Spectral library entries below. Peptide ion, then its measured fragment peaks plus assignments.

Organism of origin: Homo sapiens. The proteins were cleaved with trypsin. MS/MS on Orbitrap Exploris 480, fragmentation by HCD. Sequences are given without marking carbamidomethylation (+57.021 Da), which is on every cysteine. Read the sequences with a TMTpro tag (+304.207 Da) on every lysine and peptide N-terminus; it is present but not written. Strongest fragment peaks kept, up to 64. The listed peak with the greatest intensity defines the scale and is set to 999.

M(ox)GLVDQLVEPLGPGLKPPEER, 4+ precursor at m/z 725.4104
• 110.071[117]
• 120.081[236]
• 136.076[146]
• 159.091[75]
• 171.076[74]
• 175.119[142] y(1)
• 183.149[109]
• 201.123[44]
• 215.102[66]
• 229.118[63]
• 230.170[140]
• 233.180[61]
• 244.092[229]
• 277.118[51]
• 277.223[218]
• 283.104[78]
• 294.226[49]
• 295.230[81]
• 297.683[129]
• 302.117[42]
• 304.161[87] y(2)
• 305.214[132] intact tag
• 311.681[114]
• 323.224[999]
• 343.161[51] VDQ internal
• 361.214[99]
• 388.287[44]
• 411.694[43]
• 413.148[63]
• 418.727[74]
• 432.220[55]
• 451.319[311]
• 452.249[44] b(1)
• 509.270[140] b(2)
• 539.301[90]
• 550.388[55]
• 564.401[88]
• 602.324[114]
• 622.354[371] b(3)
• 627.308[270] y(5)
• 663.888[186] y(9)²⁺
• 692.398[253] y(10)²⁺
• 715.408[84]
• 721.422[281] b(4)
• 748.940[87] y(11)²⁺
• 772.453[52] b(5)-CH4SO
• 797.466[576] y(12)²⁺
• 822.380[46]
• 836.453[123] b(5)
• 838.516[42]
• 852.983[118] y(13)-H2O²⁺
• 861.986[107] y(13)²⁺
• 900.510[75] b(6)-CH4SO
• 911.519[125] y(14)²⁺
• 934.462[48]
• 935.468[50]
• 964.507[278] b(6)
• 967.625[50]
• 998.563[120]
• 999.566[127]
• 1077.592[73] b(7)
• 1127.627[43]
• 1383.793[75] y(10)
• 1437.807[52]
ID confidence: 99%